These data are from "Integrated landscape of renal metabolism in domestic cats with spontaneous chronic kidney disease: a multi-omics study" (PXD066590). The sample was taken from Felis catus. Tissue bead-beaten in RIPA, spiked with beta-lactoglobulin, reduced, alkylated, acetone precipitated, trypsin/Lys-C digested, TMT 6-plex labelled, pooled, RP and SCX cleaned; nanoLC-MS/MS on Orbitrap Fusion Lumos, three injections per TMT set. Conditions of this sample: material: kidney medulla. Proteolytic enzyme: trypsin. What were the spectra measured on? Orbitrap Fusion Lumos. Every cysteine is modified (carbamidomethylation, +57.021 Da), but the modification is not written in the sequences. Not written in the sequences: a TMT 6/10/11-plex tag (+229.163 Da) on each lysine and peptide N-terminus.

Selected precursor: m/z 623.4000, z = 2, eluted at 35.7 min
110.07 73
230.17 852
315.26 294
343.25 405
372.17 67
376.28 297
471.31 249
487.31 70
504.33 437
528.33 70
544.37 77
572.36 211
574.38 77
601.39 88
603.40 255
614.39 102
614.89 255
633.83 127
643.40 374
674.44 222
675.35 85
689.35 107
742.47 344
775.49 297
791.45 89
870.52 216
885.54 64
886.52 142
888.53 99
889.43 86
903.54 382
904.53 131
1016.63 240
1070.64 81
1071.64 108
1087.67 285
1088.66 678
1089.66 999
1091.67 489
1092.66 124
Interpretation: LQTAVQK, almost certain
PTMs: only the fixed ones; Molecular formula: C50[13C]8H102N12[15N]2O15; Theoretical neutral mass: 1244.7858 Da; Precursor mass error: -0.3 ppm; Explained intensity: 57%; Bonds covered: 6 of 6; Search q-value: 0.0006; Species: Felis catus; Precursor neutral mass: 1244.785 Da; Order taken from the database: none
Ion assignments:
110.07 73 ?
230.17 852 whole tag
315.26 294 a1
343.25 405 b1
372.17 67 ?
376.28 297 y1
471.31 249 b2
487.31 70 y2-NH3
504.33 437 y2
528.33 70 ?
544.37 77 a3
572.36 211 b3
574.38 77 ?
601.39 88 ?
603.40 255 y3
614.39 102 prec-H2O^2
614.89 255 prec-NH3^2
633.83 127 ?
643.40 374 b4
674.44 222 y4
675.35 85 ?
689.35 107 ?
742.47 344 b5
775.49 297 y5
791.45 89 ?
870.52 216 b6
885.54 64 y6-H2O
886.52 142 y6-NH3
888.53 99 ?
889.43 86 ?
903.54 382 y6
904.53 131 ?
1016.63 240 ?
1070.64 81 ?
1071.64 108 ?
1087.67 285 ?
1088.66 678 ?
1089.66 999 ?
1091.67 489 ?
1092.66 124 ?